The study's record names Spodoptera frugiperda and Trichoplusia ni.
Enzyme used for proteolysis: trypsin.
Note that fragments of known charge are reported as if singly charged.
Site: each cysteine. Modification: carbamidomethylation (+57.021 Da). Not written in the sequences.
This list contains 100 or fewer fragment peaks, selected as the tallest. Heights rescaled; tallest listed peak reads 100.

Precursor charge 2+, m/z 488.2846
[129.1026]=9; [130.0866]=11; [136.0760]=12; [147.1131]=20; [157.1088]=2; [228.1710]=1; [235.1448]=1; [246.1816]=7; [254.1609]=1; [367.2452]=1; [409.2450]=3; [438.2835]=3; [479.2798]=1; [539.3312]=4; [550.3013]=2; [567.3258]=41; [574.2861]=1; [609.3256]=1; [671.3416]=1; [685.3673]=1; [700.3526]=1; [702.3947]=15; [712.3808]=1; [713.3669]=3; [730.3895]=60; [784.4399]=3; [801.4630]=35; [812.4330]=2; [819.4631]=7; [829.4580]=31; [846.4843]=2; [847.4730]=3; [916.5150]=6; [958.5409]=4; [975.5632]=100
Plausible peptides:
1. RPIAEYVK | 0.99
Modified residues: none
Chemical formula: C45H74N12O12
Calculated mass: 974.5549 Da
Taxon: Trichoplusia ni
Observed mass: 974.555 Da
Fragment annotation:
y1	147.11
y2	246.18
y3	409.25
y5	609.33
y7	819.46
b2	254.16
b3	367.25
b4	438.28
b5	567.33
b6	730.39
b7	829.46
y1-H2O	129.10
y1-NH3	130.09
y2-H2O	228.17
b5-NH3	550.30
b6-H2O	712.38
b6-NH3	713.37
b7-NH3	812.43
a5	539.33
a6	702.39
a7	801.46
parent-H2O(2+)	479.28
parent	975.56
PIAEY internal	574.29
imm Y	136.08